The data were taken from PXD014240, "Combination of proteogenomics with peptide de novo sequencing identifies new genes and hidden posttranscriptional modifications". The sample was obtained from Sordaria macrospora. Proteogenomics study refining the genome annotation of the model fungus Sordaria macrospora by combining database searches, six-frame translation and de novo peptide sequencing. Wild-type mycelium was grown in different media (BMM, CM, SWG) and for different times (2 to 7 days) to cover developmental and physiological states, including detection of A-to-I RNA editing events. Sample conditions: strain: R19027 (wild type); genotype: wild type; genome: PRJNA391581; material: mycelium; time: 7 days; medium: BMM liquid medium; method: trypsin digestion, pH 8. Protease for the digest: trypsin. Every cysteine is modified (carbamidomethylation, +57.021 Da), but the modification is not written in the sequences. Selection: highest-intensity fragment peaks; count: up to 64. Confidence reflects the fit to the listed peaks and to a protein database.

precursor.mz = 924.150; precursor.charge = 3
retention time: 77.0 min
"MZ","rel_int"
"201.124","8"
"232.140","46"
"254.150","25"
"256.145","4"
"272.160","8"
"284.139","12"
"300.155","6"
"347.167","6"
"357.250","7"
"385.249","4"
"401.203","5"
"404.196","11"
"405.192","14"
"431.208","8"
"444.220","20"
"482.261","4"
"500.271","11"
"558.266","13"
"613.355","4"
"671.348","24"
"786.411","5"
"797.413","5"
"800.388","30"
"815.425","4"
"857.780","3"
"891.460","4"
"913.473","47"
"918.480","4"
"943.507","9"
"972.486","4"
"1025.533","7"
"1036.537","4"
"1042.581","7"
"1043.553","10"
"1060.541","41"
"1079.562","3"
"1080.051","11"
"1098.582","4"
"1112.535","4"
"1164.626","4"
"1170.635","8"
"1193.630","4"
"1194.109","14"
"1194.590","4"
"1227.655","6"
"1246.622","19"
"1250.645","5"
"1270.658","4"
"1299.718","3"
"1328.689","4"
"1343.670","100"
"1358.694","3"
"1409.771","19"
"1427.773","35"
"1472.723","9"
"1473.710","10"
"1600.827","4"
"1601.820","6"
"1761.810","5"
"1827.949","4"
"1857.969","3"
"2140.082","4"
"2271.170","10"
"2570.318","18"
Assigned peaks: 201.124 b2 | 232.140 y2 | 254.150 b3-H2O | 256.145 internal PW-CO | 272.160 b3 | 284.139 internal PW | 300.155 internal AID | 347.167 y3 | 357.250 a4 | 385.249 b4 | 401.203 internal TAID | 431.208 internal PWF | 444.220 y4 | 482.261 b5-H2O | 500.271 b5 | 558.266 y5 | 613.355 b6 | 671.348 y6 | 800.388 y7 | 913.473 y8 | 918.480 precursor-NH3 3+ | 943.507 b9 | 1042.581 b10 | 1060.541 y9 | 1098.582 b19-NH3 2+ | 1170.635 b11 | 1246.622 y10 | 1343.670 y11 | 1409.771 b13-H2O | 1427.773 b13 | 1472.723 y12 | 1600.827 y13 | 1601.820 y13 isotope | 1827.949 y15 | 1857.969 b16 | 2140.082 y18-H2O | 2271.170 y19 | 2570.318 y22
Call: VTAIDISKDVQKEPWFLEINPN[Deamidated]GR
Chance of being right: 99%
Chemical formula: C125H196N32O39 | Theoretical neutral mass: 2769.4337 Da | Explained intensity: 79% | Protein: Glutathione S-transferase (SMACR_04477, A0A8S9A1Q6) | Neutral mass: 2769.428 Da